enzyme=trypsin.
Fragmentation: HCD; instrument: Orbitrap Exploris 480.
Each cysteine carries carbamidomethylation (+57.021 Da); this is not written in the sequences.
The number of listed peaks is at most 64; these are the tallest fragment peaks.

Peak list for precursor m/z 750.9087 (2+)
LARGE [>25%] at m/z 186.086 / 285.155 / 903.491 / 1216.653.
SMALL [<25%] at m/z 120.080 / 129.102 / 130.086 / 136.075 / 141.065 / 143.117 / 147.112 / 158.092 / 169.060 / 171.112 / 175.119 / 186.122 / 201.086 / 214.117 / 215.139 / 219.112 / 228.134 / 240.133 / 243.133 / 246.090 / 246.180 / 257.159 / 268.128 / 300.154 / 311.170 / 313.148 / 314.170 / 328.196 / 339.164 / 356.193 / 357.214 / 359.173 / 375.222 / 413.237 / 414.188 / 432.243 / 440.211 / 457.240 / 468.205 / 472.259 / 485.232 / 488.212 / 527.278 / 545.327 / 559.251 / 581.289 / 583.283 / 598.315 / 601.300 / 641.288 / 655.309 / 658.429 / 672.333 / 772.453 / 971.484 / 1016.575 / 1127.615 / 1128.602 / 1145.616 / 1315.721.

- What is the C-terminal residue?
  Lysine, written K.

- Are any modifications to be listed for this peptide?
  No, nothing to report.

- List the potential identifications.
  1. ANVAEIMNIIGEVK	99%

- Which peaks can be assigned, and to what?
  129.102 y1-H2O, 130.086 y1-NH3, 143.117 internal VA-CO, 147.112 y1, 158.092 a2, 169.060 b2-NH3, 171.112 internal VA, 186.086 b2, 186.122 internal NV-CO, 201.086 internal AE, 214.117 internal NV, 215.139 internal EI-CO, 228.134 internal NI, 243.133 internal EI, 246.090 internal MN, 246.180 y2, 257.159 a3, 268.128 b3-NH3, 285.155 b3, 300.154 internal VAE, 314.170 internal AEI, 328.196 a4, 339.164 b4-NH3, 356.193 b4, 357.214 y3-H2O, 359.173 internal IMN, 375.222 y3, 413.237 internal VAEI, 432.243 y4, 457.240 a5, 468.205 b5-NH3, 472.259 internal IMNI, 485.232 b5, 488.212 internal EIMN, 545.327 y5, 581.289 b6-NH3, 598.315 b6, 772.453 y7, 903.491 y8, 1016.575 y9, 1127.615 y10-H2O, 1145.616 y10, 1216.653 y11, 1315.721 y12

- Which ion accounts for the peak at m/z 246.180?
  The m/z 246.180 peak is y2, meaning the last 2 residues (VK), charge 1+.